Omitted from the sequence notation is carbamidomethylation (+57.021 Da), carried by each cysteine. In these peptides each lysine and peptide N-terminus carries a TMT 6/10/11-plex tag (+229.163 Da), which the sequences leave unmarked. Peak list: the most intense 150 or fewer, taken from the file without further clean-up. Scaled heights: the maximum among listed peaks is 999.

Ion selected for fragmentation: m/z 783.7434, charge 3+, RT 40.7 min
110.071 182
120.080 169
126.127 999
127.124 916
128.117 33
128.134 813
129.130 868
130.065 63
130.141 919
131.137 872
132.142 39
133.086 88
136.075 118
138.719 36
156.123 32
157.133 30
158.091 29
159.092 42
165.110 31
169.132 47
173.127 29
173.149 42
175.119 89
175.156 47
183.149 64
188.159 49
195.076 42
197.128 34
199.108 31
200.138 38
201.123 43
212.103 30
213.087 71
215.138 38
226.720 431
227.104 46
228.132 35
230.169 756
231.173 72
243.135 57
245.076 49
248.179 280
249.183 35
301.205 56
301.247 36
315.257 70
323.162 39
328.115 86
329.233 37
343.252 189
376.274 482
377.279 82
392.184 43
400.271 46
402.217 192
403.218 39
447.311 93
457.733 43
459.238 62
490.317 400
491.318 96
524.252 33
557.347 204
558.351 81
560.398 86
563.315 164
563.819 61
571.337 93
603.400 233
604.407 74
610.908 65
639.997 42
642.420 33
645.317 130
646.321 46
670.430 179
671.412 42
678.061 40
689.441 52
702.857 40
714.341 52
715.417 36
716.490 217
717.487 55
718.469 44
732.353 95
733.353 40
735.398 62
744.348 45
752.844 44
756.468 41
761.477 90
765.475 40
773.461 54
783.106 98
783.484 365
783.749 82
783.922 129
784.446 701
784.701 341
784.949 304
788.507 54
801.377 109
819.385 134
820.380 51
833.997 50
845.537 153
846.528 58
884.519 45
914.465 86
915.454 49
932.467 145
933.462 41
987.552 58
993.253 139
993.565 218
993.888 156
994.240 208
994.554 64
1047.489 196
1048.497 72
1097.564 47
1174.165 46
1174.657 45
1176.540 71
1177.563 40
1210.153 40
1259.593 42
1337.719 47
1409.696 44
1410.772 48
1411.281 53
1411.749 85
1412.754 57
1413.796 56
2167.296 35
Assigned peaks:
126.127	tag reporter
127.124	tag reporter
128.134	tag reporter
129.130	tag reporter
130.141	tag reporter
131.137	tag reporter
132.142	tag reporter isotope
159.092	immonium W
230.169	intact tag
231.173	intact tag isotope
376.274	y1
377.279	y1 isotope
402.217	b2
403.218	b2 isotope
459.238	b3
490.317	y2
491.318	y2 isotope
603.400	y3
604.407	y3 isotope
645.317	b4
646.321	b4 isotope
714.341	b5-H2O
716.490	y4
717.487	y4 isotope
732.353	b5
733.353	b5 isotope
783.749	prec 3+
801.377	b6-H2O
819.385	b6
820.380	b6 isotope
845.537	y5
846.528	y5 isotope
914.465	b7-H2O
915.454	b7-H2O isotope
932.467	b7
933.462	b7 isotope
1047.489	b8
1048.497	b8 isotope
1176.540	b9
1177.563	b9 isotope
Leading candidate: GN[+0.9840]GWSSLDETNLELLNK - 0.98
Modified residues: deamidation on N2 | Molecular formula: C97[13C]8H167N23[15N]2O35 | Theoretical neutral mass: 2348.2266 Da | Error: -7.7 ppm | Matched intensity: 54% | Bond coverage: 13 of 16 | Neutral mass: 2348.208 Da

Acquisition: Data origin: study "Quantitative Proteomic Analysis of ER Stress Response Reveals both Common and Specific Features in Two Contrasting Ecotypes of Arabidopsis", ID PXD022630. This one is from Arabidopsis thaliana. The study compares the proteome response to endoplasmic reticulum stress, induced by tunicamycin, in seedlings of two Arabidopsis ecotypes (Col and Ler) differing in stress sensitivity, with a bzip28 bzip60 double mutant in the Col background as a further control. Untreated and treated seedlings were analysed in three biological replicates using TMT isobaric labelling, so each run holds a mix of conditions. Experimental condition: material: whole seedlings. The peptides come from proteins digested with trypsin. Fragmentation: HCD; instrument: Q Exactive.